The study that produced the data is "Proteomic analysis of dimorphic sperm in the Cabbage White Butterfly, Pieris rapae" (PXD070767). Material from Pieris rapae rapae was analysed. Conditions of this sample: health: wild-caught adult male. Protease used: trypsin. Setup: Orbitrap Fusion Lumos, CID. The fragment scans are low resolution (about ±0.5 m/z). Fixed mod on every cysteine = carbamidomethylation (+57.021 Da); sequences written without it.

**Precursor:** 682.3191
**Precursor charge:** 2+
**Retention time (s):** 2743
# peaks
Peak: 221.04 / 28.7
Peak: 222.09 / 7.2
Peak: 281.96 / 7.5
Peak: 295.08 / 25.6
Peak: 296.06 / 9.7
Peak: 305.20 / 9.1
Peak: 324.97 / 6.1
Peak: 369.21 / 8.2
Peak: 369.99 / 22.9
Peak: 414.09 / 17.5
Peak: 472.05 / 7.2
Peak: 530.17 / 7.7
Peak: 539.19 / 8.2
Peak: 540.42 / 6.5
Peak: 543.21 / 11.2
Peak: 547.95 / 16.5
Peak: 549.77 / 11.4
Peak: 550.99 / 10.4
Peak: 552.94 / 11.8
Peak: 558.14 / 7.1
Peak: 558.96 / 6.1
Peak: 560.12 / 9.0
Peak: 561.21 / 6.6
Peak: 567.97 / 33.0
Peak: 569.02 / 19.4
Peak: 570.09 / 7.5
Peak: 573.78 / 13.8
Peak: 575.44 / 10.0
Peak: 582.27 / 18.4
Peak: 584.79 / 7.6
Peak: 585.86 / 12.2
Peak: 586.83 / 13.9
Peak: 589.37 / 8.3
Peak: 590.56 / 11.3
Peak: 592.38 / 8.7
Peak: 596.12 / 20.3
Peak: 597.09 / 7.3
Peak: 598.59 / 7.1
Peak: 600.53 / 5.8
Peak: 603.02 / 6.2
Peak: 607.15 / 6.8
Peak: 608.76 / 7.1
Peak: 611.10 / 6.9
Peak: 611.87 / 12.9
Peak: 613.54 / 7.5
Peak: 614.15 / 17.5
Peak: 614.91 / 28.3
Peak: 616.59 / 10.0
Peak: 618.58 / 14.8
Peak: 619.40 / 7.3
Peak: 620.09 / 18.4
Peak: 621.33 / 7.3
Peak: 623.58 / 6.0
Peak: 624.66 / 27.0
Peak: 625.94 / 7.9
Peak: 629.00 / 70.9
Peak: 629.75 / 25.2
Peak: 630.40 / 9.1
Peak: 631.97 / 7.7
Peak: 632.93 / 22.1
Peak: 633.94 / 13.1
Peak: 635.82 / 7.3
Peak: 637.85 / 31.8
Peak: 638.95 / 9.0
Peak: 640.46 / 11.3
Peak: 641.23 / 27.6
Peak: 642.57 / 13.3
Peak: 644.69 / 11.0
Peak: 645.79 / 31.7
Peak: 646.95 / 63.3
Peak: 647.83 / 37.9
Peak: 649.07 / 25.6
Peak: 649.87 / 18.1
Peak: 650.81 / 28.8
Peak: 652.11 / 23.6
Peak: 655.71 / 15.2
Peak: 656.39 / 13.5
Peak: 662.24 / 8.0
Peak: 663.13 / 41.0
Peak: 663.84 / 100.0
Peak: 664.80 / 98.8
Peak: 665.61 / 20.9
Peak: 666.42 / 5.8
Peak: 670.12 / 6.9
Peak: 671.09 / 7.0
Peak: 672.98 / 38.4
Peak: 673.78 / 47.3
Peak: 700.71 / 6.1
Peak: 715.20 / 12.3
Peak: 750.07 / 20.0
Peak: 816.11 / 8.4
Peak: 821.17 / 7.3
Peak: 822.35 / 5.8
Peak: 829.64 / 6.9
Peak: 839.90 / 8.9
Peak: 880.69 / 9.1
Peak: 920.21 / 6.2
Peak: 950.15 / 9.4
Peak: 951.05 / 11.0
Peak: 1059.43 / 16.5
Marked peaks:
305.20: y3 +SQA
414.09: b5
543.21: b6 +E
614.15: b7 +A
715.20: b8 +T
1059.43: b11 +TNE
530.17: y5-H2O
673.78: parent-H2O++
Best candidate: AGATIEATTNESQA
Reliability: 0.90
Monoisotopic mass: 1362.6263 Da
Precursor mass error: -1.9 ppm
Bonds covered: 5 of 13
Observed mass: 1362.624 Da